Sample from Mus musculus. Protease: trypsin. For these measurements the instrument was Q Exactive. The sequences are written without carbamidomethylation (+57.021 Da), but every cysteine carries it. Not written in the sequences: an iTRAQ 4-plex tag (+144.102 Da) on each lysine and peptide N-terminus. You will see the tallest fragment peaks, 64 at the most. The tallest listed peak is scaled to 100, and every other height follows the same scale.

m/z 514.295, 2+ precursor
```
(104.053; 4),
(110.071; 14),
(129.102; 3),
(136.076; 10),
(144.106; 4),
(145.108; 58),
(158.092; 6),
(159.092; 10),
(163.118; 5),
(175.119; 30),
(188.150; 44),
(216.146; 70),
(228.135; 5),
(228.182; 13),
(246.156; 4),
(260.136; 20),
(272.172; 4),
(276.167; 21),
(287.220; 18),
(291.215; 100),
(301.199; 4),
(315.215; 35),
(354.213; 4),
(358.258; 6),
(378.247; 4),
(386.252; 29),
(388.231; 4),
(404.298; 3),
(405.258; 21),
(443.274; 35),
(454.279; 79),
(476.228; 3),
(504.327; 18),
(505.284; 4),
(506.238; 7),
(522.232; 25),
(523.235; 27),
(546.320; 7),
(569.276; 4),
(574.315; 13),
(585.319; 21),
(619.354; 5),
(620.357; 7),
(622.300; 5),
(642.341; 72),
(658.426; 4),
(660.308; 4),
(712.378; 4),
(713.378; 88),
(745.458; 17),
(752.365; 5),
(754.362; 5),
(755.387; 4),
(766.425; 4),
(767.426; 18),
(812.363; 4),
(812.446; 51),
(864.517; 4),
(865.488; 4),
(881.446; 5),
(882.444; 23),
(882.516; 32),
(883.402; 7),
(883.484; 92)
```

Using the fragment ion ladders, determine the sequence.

The precursor is at m/z 514.295, its charge is 2+, and its neutral mass is 1026.575 Da.

Here is the y series, read from the C-terminus and starting from water plus a proton (19.018):
y1 291.215: +272.197 = K(+144.10)
y2 454.279: +163.064 = Y
y3 585.319: +131.040 = M
y4 642.341: +57.022 = G
y5 713.378: +71.037 = A
y6 812.446: +99.068 = V
MH+ - last y ion: 215.14 = A with the terminal +144.10

With a proton (1.007) as the starting point, the b ladder from the N-terminus reads:
b1 216.146: +215.139 = A with the terminal +144.10
b2 315.215: +99.069 = V
b3 386.252: +71.037 = A
b4 443.274: +57.022 = G
b5 574.315: +131.041 = M
The whole peptide (MH+ - H2O) lies 435.26 above the last b ion, matching a gap that could be K(+144.10) + Y

Sequence matched: AVAGMYK (theoretical mass 1026.578 Da).

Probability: 99%
Peak annotations:
mz,ion
104.053,M immonium
136.076,Y immonium
145.108,tag ion
188.150,a1
216.146,b1
228.135,VAG internal
287.220,a2
291.215,y1
315.215,b2
358.258,a3
386.252,b3
443.274,b4
454.279,y2
546.320,a5
574.315,b5
585.319,y3
642.341,y4
713.378,y5
812.446,y6